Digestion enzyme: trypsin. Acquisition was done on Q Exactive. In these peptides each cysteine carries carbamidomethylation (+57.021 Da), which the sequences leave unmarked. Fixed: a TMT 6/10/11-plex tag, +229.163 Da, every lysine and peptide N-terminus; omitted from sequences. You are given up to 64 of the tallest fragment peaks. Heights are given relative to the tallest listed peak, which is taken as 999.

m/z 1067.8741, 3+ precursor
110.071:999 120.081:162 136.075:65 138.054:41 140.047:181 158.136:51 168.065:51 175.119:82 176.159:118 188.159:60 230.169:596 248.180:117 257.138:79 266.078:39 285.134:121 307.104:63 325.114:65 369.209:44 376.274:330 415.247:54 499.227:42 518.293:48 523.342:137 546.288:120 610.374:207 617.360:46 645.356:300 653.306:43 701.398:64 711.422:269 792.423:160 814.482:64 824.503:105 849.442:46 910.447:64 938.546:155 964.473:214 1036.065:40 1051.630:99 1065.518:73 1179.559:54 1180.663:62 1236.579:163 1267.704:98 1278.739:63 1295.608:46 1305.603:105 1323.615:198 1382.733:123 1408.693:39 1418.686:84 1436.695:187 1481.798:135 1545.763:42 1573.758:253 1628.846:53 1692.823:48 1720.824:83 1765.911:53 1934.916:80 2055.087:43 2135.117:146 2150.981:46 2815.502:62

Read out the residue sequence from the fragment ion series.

Charge 3+ and m/z 1067.8741 put the neutral mass of the precursor at 3200.600 Da.

y ladder from the C-terminus, baseline water + proton = 19.018:
y1 376.274: +357.256 = K(+229.16)
y2 523.342: +147.068 = F
y3 610.374: +87.032 = S
y4 711.422: +101.048 = T
y5 824.503: +113.081 = L/I
y6 938.546: +114.043 = N
y7 1051.630: +113.084 = L/I
y8 1180.663: +129.033 = E
y9 1267.704: +87.041 = S
y10 1382.733: +115.029 = D
y11 1481.798: +99.065 = V
y13 1765.911: +284.113 = maybe F + H, or H + M(+15.99); order not shown
What is left from the last y ion to MH+: 1435.70 = an unassigned stretch

Beginning at a proton (1.007), read the b ions from the N-terminus:
b2 415.247: +414.240 = maybe A + N, or G + Q, after taking off the terminal +229.16; order not shown
b3 546.288: +131.041 = M
b4 645.356: +99.068 = V
b5 792.423: +147.067 = F
b6 849.442: +57.019 = G
b7 964.473: +115.031 = D
b8 1065.518: +101.045 = T
b9 1179.559: +114.041 = N
b10 1236.579: +57.020 = G
b11 1323.615: +87.036 = S
b12 1436.695: +113.080 = L/I
b13 1573.758: +137.063 = H
b14 1720.824: +147.066 = F
b16 1934.916: +214.092 = maybe D + V; order not shown
b18 2150.981: +216.065 = maybe D + T, or E + S; order not shown

Combined: [gap 414.240]MVFGDTNGSLHFVDSELNLTSFK. These steps give only the mass of each gap. L is written for L/I.

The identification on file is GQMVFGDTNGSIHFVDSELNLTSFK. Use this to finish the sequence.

[+229.1629]-GQ accounts for the 414.240 gap (calc. 414.243).
Total: 3200.622 Da calculated, 3200.600 Da from the precursor.

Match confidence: probable
Ion assignments:
110.071  immonium H
120.081  immonium F
230.169  whole tag
257.138  int HF-CO
285.134  int HF
376.274  y1
415.247  b2
499.227  int HFVD
518.293  a3
523.342  y2
546.288  b3
610.374  y3
617.360  a4
645.356  b4
711.422  y4
792.423  b5
824.503  y5
849.442  b6
910.447  b15^2
938.546  y6
964.473  b7
1051.630  y7
1065.518  b8
1179.559  b9
1180.663  y8
1236.579  b10
1267.704  y9
1305.603  b11-H2O
1323.615  b11
1382.733  y10
1408.693  a12
1418.686  b12-H2O
1436.695  b12
1481.798  y11
1545.763  a13
1573.758  b13
1692.823  a14
1720.824  b14
1765.911  y13
1934.916  b16
2150.981  b18